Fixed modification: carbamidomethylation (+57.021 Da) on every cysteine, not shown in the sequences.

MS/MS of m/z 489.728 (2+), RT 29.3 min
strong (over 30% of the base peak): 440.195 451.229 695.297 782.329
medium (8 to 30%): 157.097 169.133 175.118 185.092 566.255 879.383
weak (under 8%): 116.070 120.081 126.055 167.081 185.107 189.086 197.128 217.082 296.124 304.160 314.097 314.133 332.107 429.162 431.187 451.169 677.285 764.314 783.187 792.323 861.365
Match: VPSEDFER
Assignment confidence: very strong, 99%
Modifications: none
Formula: C42H63N11O16
Theoretical neutral mass: 977.4454 Da
Cleavages seen: 7 of 7
Source protein: Coxsackievirus and adenovirus receptor (CXADR, P78310)
Stretches of unproven order: none
What each peak is:
175.118 y1
304.160 y2
451.229 y3
566.255 y4
695.297 y5
782.329 y6
879.383 y7
440.195 y7++
197.128 b2
677.285 y5-H2O
764.314 y6-H2O
861.365 y7-H2O
431.187 y7-H2O++
169.133 a2
157.097 internal-PS-CO
167.081 internal-PS-H2O
185.092 internal-PS
189.086 internal-SE-CO
217.082 internal-SE
296.124 internal-PSE-H2O
314.097 internal-SED-H2O
314.133 internal-PSE
332.107 internal-SED
429.162 internal-PSED
120.081 imm F

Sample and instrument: This one is from Homo sapiens. Ion dissociation was performed by HCD.